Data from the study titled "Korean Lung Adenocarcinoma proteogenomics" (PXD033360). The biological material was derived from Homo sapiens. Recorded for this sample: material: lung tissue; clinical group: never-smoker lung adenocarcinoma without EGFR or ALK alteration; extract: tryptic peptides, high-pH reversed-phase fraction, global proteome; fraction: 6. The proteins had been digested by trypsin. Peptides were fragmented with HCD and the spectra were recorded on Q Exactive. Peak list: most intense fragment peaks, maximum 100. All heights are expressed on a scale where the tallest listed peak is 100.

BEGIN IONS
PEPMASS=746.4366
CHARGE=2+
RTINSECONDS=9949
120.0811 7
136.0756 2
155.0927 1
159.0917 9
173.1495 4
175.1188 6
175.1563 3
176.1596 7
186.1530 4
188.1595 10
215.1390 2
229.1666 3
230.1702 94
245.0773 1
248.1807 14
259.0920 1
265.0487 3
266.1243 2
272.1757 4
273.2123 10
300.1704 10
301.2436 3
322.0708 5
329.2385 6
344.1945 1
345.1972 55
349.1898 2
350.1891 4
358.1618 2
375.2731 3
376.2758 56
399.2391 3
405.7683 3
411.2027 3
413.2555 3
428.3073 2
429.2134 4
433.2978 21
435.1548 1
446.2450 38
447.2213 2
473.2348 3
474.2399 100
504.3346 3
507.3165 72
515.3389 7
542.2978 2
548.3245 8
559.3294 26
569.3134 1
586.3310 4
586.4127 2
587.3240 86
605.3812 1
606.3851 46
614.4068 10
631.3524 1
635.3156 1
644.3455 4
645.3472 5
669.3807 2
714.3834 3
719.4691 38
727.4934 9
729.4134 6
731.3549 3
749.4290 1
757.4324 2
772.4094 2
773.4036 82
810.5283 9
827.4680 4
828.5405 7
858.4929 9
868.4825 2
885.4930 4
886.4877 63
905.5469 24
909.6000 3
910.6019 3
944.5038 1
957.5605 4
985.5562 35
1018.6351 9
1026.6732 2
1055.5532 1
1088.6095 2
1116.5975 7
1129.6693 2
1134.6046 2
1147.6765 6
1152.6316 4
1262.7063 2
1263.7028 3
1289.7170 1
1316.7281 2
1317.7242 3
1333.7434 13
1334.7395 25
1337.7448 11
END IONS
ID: [+229.1629]-DELWLVMK[+229.1629]
Probability: 99%
Elemental formula: C64[13C]8H116N12[15N]2O17S
Error: +0.9 ppm
Share of listed intensity explained: 74%
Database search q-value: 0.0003
Measured neutral mass: 1490.859 Da
Fragment annotation:
- b2, 474.2399
- tag ion, 230.1702
- b3, 587.3240
- b4, 773.4036
- y2, 507.3165
- b5, 886.4877
- y1, 376.2758
- b1, 345.1972
- y3, 606.3851
- a2, 446.2450
- y4, 719.4691
- b6, 985.5562
- a3, 559.3294
- y5, 905.5469
- int(LW), 300.1704
- a5, 858.4929
- immonium W, 159.0917
- y6, 1018.6351
- b7, 1116.5975
- y7, 1147.6765
- int(LW-28), 272.1757
- int(ELW), 429.2134
- a6, 957.5605
- int(ELW-18), 411.2027
- int(LWL), 413.2555
- int(WLV), 399.2391
- int(ELWL), 542.2978
- b5-18, 868.4825
- y7-18, 1129.6693
- b3-18, 569.3134